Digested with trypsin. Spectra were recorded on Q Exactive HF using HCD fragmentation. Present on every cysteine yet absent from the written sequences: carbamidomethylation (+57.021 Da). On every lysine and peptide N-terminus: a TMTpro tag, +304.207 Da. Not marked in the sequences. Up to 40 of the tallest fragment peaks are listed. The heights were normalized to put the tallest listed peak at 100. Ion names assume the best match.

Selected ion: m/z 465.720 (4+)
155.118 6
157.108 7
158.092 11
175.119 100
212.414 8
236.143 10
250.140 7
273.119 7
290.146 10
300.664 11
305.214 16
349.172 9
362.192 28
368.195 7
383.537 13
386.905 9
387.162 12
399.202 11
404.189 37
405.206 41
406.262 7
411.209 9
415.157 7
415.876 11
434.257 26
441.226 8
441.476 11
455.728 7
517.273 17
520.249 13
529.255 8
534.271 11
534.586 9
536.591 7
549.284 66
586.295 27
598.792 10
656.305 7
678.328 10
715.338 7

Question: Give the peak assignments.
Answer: [(175.119, "y1 +R"), (290.146, "y2 +D"), (404.189, "y3 +N"), (517.273, "y4 +I"), (434.257, "b1 +E"), (549.284, "b2 +D"), (678.328, "b3 +E"), (157.108, "y1-H2O"), (158.092, "y1-NH3"), (273.119, "y2-NH3"), (387.162, "y3-NH3"), (586.295, "y5-H3PO4"), (715.338, "y6-H3PO4"), (406.262, "a1"), (441.226, "precursor-H3PO4(4+)"), (305.214, "tag ion"), (441.476, "precursor-H3PO4(4+)+i")]

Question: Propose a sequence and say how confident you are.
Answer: EDEGRRES(ph)INDR, near certain

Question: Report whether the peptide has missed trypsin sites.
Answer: 2 missed, following R5 and R6.